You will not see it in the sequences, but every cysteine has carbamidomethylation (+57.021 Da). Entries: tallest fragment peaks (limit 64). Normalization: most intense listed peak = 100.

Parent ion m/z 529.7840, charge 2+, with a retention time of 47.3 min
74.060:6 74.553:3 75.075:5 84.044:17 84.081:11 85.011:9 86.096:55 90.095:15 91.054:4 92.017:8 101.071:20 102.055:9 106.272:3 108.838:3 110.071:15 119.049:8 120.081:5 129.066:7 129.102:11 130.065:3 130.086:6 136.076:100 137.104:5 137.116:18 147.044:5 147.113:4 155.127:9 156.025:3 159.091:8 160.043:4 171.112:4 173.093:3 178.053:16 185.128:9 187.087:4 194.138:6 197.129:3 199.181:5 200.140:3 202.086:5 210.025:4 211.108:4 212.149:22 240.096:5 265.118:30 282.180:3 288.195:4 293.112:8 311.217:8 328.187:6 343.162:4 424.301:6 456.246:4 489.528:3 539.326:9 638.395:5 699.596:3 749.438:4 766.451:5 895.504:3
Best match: YEQVDLVGK(+8)
Probability: 99%
Calculated monoisotopic mass: 1057.5535 Da
Matched intensity: 61%
Bond coverage: 8 of 8
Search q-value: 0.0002
Source protein: ATP-dependent RNA helicase DDX50 (DDX50, Q9BQ39)
Location: 345-353
Order not fixed by the main ion series: none
Marked peaks:
74.060 6 ?
74.553 3 ?
75.075 5 ?
84.044 17 imm(E-H2O)
84.081 11 ?
85.011 9 ?
86.096 55 imm(L/I)
90.095 15 ?
91.054 4 ?
92.017 8 ?
101.071 20 imm(Q)
102.055 9 imm(E)
106.272 3 ?
108.838 3 ?
110.071 15 ?
119.049 8 ?
120.081 5 ?
129.066 7 ?
129.102 11 ?
130.065 3 ?
130.086 6 ?
136.076 100 imm(Y)
137.104 5 ?
137.116 18 y1-H2O
147.044 5 ?
147.113 4 ?
155.127 9 y1
156.025 3 ?
159.091 8 ?
160.043 4 ?
171.112 4 ?
173.093 3 ?
178.053 16 ?
185.128 9 ?
187.087 4 ?
194.138 6 y2-H2O
197.129 3 ?
199.181 5 ?
200.140 3 ?
202.086 5 ?
210.025 4 ?
211.108 4 ?
212.149 22 y2
240.096 5 ?
265.118 30 a2
282.180 3 ?
288.195 4 ?
293.112 8 b2
311.217 8 y3
328.187 6 int. VDL
343.162 4 int. QVD
424.301 6 y4
456.246 4 int. QVDL
489.528 3 ?
539.326 9 y5
638.395 5 y6
699.596 3 ?
749.438 4 y7-NH3
766.451 5 y7
895.504 3 y8

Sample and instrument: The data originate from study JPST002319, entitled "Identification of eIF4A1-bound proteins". The specimen is from Homo sapiens. Recorded for this sample: strain: HEK293; material: cells; extract: streptavidin pulldown; silac mix: light naive cells vs heavy SBP-tagged eIF4A1-expressing cells. Digestion of the proteins employed trypsin. The mass spectrometer was Q Exactive.